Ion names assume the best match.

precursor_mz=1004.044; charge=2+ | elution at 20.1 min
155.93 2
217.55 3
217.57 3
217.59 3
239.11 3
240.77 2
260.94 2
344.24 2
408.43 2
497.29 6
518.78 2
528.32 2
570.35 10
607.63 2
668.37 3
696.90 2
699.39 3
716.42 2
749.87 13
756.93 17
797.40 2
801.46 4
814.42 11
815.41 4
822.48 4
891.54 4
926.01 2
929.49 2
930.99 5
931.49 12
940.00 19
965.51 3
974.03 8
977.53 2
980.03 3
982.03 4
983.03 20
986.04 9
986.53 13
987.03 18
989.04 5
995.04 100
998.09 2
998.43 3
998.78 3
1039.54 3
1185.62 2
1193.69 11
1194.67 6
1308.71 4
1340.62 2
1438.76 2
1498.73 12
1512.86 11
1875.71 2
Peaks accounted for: b5 570.35, b6 699.39, b7-NH3 797.40, b7 814.42, y8 822.48, y17++ 926.01, b17++ 930.99, p-H2O++ 995.04, b10 1185.62, y11 1193.69, y12 1308.71
Interpretation: RAVSREDSQRPGAHLTVK [90%]
Mods: none; Elemental formula: C83H143N31O27; Share of listed intensity explained: 38%; Cleavages seen: 6 of 17; Protein: Heterogeneous nuclear ribonucleoprotein A1 (Hnrnpa1, P49312); Protein positions: 88-105; Species: Mus musculus; Observed mass: 2006.073 Da

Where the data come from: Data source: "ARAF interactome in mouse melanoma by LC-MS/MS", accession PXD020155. The sample was prepared from Mus musculus. Sample details: strain: NRAS-mutated mouse melanoma cells; material: cultured melanoma cells; medium: HAM F-12 with 10% fetal bovine serum; extract: anti-ARAF immunoprecipitation, on-bead tryptic digest. Protein digestion was performed with trypsin. The instrument was Q Exactive HF-X, and the fragmentation method was HCD.